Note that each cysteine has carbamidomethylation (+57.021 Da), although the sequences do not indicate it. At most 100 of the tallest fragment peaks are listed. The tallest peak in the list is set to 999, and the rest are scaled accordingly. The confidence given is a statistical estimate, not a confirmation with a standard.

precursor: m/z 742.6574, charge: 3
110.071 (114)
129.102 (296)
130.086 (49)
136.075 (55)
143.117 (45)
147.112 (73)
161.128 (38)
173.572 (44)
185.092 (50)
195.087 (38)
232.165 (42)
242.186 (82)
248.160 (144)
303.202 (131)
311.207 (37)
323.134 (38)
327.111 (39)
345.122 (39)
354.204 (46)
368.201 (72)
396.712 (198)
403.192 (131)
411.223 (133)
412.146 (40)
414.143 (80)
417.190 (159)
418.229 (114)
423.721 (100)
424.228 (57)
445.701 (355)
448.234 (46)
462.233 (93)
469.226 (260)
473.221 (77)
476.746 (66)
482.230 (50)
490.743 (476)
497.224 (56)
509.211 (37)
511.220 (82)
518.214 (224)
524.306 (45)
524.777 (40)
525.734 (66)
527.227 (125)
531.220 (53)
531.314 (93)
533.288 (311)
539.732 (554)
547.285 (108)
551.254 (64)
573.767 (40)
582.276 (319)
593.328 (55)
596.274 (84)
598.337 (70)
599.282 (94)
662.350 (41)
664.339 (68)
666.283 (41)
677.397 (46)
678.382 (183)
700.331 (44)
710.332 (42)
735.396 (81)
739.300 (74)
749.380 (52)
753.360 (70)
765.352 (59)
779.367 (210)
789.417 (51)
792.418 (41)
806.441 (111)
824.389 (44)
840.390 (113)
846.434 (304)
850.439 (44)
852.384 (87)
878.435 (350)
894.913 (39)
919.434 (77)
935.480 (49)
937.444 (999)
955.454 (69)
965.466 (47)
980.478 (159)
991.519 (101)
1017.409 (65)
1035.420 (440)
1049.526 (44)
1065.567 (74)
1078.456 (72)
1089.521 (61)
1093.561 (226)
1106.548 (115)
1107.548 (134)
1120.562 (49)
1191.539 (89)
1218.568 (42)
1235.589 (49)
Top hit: KIS[+79.9663]VMGHGMGIPSCS[+79.9663]IYTK, 95%; else KIS[+79.9663]VMGHGMGIPS[+79.9663]CSIYTK, 5%
The peaks do not settle the modification site.
Modified residues: phosphorylation on S3 and phosphorylation on S15; Formula: C89H150N24O32P2S3; Monoisotopic mass: 2224.9485 Da; Explained intensity: 57%; Backbone bonds with an ion: 10 of 18; Observed mass: 2224.950 Da
Peak identities (best match): 147.11 [y1+], 248.16 [y2+], 411.22 [y3+], 524.31 [y4+], 1035.42 [y8+], 518.21 [y8++], 242.19 [b2+], 417.19 [b7++], 445.70 [b8++], 511.22 [b9++], 1078.46 [b10+], 539.73 [b10++], 1191.54 [b11+], 596.27 [b11++], 129.10 [y1-H2O+], 130.09 [y1-NH3+], 593.33 [y5-H3PO4+], 753.36 [y6-H3PO4+], 840.39 [y7-H3PO4+], 937.44 [y8-H3PO4+], 1017.41 [y8-H2O+], 469.23 [y8-H3PO4++], 509.21 [y8-H2O++], 1107.55 [y10-H3PO4+], 311.21 [b3-H3PO4+], 598.34 [b6-H3PO4+], 735.40 [b7-H3PO4+], 368.20 [b7-H3PO4++], 792.42 [b8-H3PO4+], 396.71 [b8-H3PO4++], 462.23 [b9-H3PO4++], 980.48 [b10-H3PO4+], 490.74 [b10-H3PO4++], 531.22 [b10-NH3++], 1093.56 [b11-H3PO4+], 547.29 [b11-H3PO4++], 185.09 [PS internal], 195.09 [GH internal], 327.11 [PSC-H2O internal], 345.12 [PSC internal], 110.07 [immonium H], 136.08 [immonium Y]

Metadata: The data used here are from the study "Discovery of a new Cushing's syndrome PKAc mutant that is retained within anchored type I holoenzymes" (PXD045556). The study's record names Escherichia coli and Homo sapiens. Conditions of this sample: material: purified recombinant PKA catalytic subunit; genotype: PKAc W196G; method: nano-LC C18, Orbitrap Fusion, HCD DDA.